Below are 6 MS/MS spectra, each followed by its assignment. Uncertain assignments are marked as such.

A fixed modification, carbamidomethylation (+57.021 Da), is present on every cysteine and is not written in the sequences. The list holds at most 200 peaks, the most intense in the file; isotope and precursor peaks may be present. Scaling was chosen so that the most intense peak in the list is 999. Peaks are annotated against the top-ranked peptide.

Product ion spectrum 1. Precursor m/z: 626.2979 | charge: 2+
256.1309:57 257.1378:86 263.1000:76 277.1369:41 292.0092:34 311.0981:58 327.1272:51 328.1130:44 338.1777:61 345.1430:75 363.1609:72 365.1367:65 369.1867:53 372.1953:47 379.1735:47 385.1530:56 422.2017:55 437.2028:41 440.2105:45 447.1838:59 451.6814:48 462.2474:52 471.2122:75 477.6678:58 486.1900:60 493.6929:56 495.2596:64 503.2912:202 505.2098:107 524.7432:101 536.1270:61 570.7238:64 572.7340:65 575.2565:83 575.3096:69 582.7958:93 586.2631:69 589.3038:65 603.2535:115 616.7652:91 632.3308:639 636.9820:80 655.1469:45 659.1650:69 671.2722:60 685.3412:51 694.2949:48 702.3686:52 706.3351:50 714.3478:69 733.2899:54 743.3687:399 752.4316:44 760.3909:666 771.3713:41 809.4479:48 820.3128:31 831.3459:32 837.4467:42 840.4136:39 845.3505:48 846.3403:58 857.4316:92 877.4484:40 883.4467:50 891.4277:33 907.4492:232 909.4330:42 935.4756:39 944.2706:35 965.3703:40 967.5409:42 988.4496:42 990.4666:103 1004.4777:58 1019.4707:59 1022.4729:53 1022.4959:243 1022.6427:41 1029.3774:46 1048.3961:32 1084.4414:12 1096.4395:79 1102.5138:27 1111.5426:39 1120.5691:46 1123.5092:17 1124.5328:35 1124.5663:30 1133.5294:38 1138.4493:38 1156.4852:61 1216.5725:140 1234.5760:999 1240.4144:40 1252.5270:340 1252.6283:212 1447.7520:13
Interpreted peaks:
b3-H2O	327.13
b3-NH3	328.11
b3	345.14
y4	503.29
y5	632.33
y6-NH3	743.37
y6	760.39
y7	907.45
y8-H2O	1004.48
y8	1022.50
Peptide: QTDFQESQLR
Assignment confidence: 99%
Chemical formula: C52H82N16O20; Measured neutral mass: 1250.581 Da

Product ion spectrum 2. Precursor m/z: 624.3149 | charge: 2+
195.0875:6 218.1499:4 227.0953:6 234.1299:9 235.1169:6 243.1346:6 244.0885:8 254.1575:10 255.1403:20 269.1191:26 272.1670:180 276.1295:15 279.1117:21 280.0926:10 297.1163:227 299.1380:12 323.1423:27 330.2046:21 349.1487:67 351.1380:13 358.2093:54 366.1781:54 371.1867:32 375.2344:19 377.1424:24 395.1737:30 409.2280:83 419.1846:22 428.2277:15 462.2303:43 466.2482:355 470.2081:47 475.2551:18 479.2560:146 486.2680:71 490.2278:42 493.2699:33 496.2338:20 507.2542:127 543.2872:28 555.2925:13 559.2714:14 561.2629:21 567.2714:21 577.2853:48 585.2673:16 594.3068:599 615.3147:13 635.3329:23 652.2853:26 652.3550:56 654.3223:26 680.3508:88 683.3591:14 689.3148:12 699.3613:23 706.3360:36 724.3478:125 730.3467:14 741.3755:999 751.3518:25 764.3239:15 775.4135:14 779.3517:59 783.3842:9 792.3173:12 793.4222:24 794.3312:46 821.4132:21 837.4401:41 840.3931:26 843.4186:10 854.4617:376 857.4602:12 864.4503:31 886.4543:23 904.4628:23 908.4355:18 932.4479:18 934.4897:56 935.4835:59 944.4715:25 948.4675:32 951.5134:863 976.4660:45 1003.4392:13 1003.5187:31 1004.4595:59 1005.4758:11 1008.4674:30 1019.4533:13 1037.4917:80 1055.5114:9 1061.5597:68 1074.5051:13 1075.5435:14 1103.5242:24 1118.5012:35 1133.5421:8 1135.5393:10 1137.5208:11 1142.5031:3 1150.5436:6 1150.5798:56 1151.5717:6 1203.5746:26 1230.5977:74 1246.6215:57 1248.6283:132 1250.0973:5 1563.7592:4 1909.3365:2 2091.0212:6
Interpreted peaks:
GH internal	195.09
HP internal	235.12
y2-H2O	254.16
y2-NH3	255.14
a3	269.12
y2	272.17
b3-H2O	279.11
b3-NH3	280.09
b3	297.12
QGH internal	323.14
PLF internal	358.21
y6++	371.19
b4-NH3	377.14
y3	409.23
y4	466.25
a5	479.26
QPLF internal	486.27
b5-NH3	490.23
b5	507.25
PLFQG internal	543.29
y5-NH3	577.29
y5	594.31
prec-H2O++	615.31
b6	654.32
PLFQGH internal	680.35
y6-NH3	724.35
y6	741.38
y7-NH3	837.44
y7	854.46
y8-NH3	934.49
a9	948.47
y8	951.51
b9	976.47
b10-H2O	1055.51
Peptide: (pyro)-QGQPLFQGHPR
Assignment confidence: 99%
Chemical formula: C56H82N18O15; Measured neutral mass: 1246.615 Da

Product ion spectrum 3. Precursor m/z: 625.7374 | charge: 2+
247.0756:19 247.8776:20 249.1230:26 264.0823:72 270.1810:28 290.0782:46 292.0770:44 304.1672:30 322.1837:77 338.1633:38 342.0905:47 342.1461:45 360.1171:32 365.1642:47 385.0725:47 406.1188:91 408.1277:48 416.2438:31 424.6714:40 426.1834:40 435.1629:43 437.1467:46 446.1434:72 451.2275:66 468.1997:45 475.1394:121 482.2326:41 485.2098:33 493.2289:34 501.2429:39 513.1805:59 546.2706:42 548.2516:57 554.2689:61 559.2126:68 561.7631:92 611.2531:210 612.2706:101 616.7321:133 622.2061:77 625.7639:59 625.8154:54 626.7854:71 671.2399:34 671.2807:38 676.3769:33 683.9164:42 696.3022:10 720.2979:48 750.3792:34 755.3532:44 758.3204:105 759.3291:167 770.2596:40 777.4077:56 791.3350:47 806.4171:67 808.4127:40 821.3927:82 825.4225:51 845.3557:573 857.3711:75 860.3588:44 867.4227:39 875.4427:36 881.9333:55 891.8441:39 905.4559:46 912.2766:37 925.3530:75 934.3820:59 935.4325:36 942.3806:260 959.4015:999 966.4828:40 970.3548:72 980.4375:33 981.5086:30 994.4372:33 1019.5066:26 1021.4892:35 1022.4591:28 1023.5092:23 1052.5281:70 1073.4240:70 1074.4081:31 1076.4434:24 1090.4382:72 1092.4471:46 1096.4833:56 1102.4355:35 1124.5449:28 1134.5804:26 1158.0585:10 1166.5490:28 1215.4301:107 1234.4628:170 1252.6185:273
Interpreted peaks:
a2	264.08
CE internal	290.08
b2	292.08
y2	322.18
b3	406.12
FCE internal	437.15
y3	451.23
b4-H2O	475.14
y4	611.25
prec-H2O++	616.73
b5-H2O	622.21
y5	758.32
y6	845.36
y7-NH3	942.38
y7	959.40
y8	1090.44
Peptide: CMNSFCEFR
Assignment confidence: 99%
Chemical formula: C51H75N15O16S3; Measured neutral mass: 1249.460 Da

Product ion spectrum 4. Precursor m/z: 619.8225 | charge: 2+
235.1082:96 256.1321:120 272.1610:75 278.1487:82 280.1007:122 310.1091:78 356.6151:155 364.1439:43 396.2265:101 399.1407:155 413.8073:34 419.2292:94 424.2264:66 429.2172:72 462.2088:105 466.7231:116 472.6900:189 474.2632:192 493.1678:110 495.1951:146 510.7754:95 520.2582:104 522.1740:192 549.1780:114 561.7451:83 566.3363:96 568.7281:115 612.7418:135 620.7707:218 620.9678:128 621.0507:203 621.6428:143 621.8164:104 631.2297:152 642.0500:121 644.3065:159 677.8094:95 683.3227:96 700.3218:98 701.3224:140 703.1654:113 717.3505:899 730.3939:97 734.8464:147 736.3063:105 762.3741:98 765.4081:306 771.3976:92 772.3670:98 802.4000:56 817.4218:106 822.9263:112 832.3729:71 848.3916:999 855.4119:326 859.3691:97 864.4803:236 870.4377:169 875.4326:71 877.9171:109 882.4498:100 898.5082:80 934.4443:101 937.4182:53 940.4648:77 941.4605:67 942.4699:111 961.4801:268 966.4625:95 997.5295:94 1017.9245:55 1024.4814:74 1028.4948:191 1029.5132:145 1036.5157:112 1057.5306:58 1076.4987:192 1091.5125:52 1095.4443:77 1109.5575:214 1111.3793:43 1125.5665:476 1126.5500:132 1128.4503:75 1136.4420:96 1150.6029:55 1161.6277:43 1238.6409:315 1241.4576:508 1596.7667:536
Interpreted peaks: nothing assigned
Peptide: not identified
Measured neutral mass: 1237.630 Da

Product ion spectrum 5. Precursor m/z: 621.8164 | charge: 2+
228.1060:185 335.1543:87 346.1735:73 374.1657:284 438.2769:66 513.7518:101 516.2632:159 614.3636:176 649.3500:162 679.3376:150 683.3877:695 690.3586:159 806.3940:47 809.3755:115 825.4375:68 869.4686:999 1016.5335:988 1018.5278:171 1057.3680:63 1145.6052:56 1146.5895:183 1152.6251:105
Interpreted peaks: nothing assigned
Peptide: no reliable match
Measured neutral mass: 1241.618 Da

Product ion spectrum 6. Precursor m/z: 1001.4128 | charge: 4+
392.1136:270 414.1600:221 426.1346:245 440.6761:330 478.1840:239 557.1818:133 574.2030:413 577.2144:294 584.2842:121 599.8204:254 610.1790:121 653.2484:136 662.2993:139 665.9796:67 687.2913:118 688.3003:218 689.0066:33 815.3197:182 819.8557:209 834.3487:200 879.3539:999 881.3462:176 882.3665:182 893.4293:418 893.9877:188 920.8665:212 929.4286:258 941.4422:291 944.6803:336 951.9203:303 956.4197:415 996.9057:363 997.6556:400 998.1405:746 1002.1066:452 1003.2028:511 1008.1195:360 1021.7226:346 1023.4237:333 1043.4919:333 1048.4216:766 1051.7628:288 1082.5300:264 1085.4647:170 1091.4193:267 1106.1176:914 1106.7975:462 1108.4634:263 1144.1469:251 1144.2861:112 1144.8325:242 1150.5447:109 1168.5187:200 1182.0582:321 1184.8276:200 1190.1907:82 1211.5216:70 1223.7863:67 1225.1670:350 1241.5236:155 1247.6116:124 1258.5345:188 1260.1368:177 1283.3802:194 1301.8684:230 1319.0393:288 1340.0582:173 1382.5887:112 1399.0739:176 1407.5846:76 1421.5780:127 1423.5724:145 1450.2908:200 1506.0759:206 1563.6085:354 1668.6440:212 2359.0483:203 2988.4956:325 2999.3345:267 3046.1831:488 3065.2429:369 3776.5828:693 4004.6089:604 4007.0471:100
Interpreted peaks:
b5-NH3	557.18
b5	574.20
y6	662.30
b6	687.29
y8	879.35
prec-H2O++++	996.91
y27+++	1051.76
y19++	1085.46
y28+++	1106.12
y32+++	1258.53
b25++	1506.08
Peptide: DNTNEIYSGKFCECDNFNCDRSNGLICGGNGVCR
Assignment confidence: 60%
Measured neutral mass: 4001.622 Da

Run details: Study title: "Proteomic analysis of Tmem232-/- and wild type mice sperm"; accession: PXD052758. Species sampled: Mus musculus. Proteolytic enzyme: trypsin. The instrument used was timsTOF Pro. Where isotope peaks gave a fragment's charge, it was converted to its singly charged m/z.